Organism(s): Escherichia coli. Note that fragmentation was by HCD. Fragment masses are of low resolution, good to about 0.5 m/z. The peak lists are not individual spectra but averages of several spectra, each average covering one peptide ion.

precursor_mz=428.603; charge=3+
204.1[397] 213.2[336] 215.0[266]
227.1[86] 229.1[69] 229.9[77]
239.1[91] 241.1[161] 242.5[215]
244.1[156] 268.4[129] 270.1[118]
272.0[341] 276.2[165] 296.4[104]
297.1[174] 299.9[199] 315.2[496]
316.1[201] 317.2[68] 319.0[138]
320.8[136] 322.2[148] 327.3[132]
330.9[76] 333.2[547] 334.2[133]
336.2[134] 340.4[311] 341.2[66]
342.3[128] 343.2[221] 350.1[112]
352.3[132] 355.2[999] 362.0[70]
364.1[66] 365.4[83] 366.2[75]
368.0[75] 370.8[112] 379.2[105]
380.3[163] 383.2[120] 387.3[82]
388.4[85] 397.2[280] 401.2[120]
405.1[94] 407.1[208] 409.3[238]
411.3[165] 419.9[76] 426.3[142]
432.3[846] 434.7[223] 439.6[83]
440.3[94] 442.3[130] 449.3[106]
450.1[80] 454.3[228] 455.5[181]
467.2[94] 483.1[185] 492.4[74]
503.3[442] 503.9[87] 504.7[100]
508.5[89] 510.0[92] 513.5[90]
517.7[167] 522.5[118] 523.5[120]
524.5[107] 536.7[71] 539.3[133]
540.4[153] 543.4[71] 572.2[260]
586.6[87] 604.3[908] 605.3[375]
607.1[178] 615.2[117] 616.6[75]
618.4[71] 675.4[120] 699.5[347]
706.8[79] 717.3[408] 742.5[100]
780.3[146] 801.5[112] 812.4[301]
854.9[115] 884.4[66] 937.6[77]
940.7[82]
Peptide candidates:
1) GLLAVLLTAVEGK - confident
Modifications: none
Theoretical neutral mass: 1282.7860 Da
Backbone bonds with an ion: 8 of 12
Protein: Sulfur acceptor protein CsdE (csdE, P0AGF2)
Taxon: Escherichia coli
Explained peaks: 204.1 y2, 333.2 y3, 355.2 b4, 432.3 y4, 454.3 b5, 503.3 y5, 604.3 y6, 605.3 y6 iso1, 717.3 y7